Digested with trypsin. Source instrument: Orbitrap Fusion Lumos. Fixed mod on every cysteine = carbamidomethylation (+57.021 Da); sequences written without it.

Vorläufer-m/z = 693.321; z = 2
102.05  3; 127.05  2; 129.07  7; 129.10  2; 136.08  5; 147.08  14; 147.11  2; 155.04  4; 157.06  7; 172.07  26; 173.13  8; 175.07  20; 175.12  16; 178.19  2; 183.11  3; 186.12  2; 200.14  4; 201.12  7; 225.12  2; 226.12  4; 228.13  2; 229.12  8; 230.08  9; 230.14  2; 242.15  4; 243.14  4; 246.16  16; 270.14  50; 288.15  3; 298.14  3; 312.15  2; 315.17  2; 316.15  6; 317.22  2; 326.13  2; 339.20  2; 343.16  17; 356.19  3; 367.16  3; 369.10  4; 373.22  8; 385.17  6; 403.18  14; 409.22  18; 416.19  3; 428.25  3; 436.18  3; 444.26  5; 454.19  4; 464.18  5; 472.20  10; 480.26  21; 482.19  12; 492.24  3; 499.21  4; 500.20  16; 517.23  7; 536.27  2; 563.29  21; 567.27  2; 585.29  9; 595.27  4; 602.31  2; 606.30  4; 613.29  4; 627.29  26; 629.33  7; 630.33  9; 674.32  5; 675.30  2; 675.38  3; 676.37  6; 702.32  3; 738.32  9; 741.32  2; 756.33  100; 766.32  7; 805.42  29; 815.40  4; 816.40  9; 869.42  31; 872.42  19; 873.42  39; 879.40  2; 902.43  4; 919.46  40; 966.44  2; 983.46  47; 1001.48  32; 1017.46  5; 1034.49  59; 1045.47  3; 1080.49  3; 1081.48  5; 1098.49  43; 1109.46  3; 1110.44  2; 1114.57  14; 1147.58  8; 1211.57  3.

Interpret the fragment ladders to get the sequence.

Precursor neutral mass is 1384.627 Da (m/z 693.321, charge state 2+).

Start at 19.018 (water plus a proton) and follow the y series from the C-terminus:
y1 175.12: +156.10 = R
y2 246.16: +71.04 = A
y3 409.22: +163.06 = Y
y4 480.26: +71.04 = A
y5 627.29: +147.03 = M(+15.99)
y6 756.33: +129.04 = E
y7 869.42: +113.09 = L/I
y8 983.46: +114.04 = N
y9 1098.49: +115.03 = D
y10 1211.57: +113.08 = L/I
What is left from the last y ion to MH+: 174.06 = maybe S + S

b series, read from the N-terminus, starting from a proton (1.007):
b2 175.07: +174.06 = maybe S + S
b3 288.15: +113.08 = L/I
b4 403.18: +115.03 = D
b5 517.23: +114.05 = N

From these steps alone: [174.06]LDNLEM[+15.9949]AYAR. I and L are not distinguished.

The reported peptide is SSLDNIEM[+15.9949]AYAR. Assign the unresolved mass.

The gap of 174.06 is SS, calculated 174.064.
The peptide's calculated mass is 1384.629 Da.

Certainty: confident
Peak identities:
102.05,imm(E)
136.08,imm(Y)
147.08,a2
157.06,b2-H2O
173.13,SL-CO internal
175.07,b2
175.12,y1
183.11,SL-H2O internal
200.14,NI-CO internal
201.12,SL internal
228.13,NI internal
229.12,LD internal
230.08,DN internal
246.16,y2
288.15,b3
298.14,SLD-H2O internal
316.15,SLD internal
343.16,LDN internal
385.17,b4-H2O
403.18,b4
409.22,y3
472.20,DNIE internal
480.26,y4
492.24,y8 2+
499.21,b5-H2O
500.20,b5-NH3
517.23,b5
563.29,y5-CH4SO
613.29,b6-NH3
627.29,y5
738.32,y6-H2O
756.33,y6
805.42,y7-CH4SO
869.42,y7
919.46,y8-CH4SO
966.44,y8-NH3
983.46,y8
1034.49,y9-CH4SO
1098.49,y9
1147.58,y10-CH4SO
1211.57,y10